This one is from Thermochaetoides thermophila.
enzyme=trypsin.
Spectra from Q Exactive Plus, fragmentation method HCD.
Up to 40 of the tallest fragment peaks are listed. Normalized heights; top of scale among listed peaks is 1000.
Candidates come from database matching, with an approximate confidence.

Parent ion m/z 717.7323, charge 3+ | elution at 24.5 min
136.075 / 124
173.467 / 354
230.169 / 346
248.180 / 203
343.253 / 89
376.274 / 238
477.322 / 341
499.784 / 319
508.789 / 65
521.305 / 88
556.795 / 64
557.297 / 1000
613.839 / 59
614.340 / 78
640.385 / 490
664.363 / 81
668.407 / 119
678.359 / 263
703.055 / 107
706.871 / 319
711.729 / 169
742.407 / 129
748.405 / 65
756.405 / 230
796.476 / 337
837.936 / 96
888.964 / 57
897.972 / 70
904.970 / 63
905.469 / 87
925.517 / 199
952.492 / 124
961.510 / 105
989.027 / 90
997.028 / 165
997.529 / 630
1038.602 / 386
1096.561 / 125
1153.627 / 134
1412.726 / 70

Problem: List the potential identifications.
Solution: (+229.16)-IWRPTDDIEGVYTK(+229.16)
Probability correct: 99%
Could also be: none

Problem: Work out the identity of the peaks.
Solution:
y1	376.274
y2	477.322
y3	640.385
y5	796.476
y6	925.517
y7	1038.602
y8	1153.627
y13²⁺	904.970
b1	343.253
b6²⁺	499.784
b7²⁺	557.297
b8²⁺	613.839
b9²⁺	678.359
b10	1412.726
b10²⁺	706.871
b11²⁺	756.405
b12²⁺	837.936
b3-NH3	668.407
b7-NH3	1096.561
precursor-H2O³⁺	711.729
imm(Y)	136.075
whole tag	230.169
b8²⁺ isotope	614.340
y13²⁺ isotope	905.469

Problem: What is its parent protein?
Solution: GB1/RHD3-type G domain-containing protein (SEY1, G0RYQ1, Chaetomium thermophilum), residues 627 to 640.

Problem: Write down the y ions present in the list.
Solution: y1, y2, y3, y5, y6, y7, y8 and y13.